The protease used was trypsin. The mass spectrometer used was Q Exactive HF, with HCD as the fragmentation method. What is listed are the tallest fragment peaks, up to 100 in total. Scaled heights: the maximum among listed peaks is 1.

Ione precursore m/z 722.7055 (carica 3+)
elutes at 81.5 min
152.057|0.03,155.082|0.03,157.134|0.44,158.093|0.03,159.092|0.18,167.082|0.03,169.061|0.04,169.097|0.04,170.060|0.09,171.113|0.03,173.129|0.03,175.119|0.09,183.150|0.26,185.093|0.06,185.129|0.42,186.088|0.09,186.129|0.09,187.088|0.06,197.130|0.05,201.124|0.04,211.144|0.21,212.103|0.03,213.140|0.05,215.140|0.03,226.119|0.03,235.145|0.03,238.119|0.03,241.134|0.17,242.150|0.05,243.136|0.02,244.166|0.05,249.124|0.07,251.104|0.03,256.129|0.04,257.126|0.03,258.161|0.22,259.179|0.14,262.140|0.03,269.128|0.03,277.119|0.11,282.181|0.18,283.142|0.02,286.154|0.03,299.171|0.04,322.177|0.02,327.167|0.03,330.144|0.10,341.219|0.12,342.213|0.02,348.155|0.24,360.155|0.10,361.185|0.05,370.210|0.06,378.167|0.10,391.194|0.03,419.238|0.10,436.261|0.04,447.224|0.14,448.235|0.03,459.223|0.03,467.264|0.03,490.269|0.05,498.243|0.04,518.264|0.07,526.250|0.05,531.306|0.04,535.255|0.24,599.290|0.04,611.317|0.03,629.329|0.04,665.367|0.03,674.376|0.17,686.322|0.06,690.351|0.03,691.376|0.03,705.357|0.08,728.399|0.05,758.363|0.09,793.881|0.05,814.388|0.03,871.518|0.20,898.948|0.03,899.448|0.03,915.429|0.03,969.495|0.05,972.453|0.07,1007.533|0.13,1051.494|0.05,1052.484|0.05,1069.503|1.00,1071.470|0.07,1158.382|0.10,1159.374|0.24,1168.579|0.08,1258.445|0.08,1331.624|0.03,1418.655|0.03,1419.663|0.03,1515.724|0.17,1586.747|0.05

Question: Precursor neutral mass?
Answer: 2165.095 Da, from (m/z − 1.00728) × 3.

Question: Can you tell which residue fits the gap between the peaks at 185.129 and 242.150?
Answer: Spacing 57.021 -> glycine (G), residue mass 57.021.

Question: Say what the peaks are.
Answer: 175.119 y1 +R; 361.185 y3 +GE; 498.243 y4 +H; 599.290 y5 +T; 686.322 y6 +S; 814.388 y7 +Q; 915.429 y8 +T; 972.453 y9 +G; 1069.503 y10 +P; 535.255 y10 2+; 1168.579 y11 +V; 1331.624 y12 +Y; 1418.655 y13 +S; 1515.724 y14 +P; 758.363 y14 2+; 1586.747 y15 +A; 793.881 y15 2+; 898.948 y17 2+ +PI; 185.129 b2 +AI; 242.150 b3 +G; 370.210 b4 +Q; 467.264 b5 +P; 158.093 y1-NH3; 286.154 y2-H2O; 1051.494 y10-H2O; 1052.484 y10-NH3; 526.250 y10-H2O 2+; 157.134 a2; 342.213 a4; 238.119 internal APS-H2O; 256.129 internal APS; 282.181 internal PIA; 283.142 internal GQP; 299.171 internal IGQ; 330.144 internal PSY-H2O; 348.155 internal PSY; 447.224 internal PSYV; 629.329 internal PIAPSY; 899.448 y17 2+ iso1; 1419.663 y13 iso1

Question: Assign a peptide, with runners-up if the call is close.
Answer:
  AIGQPIAPSYVPGTQSTHGER (firm, 99%)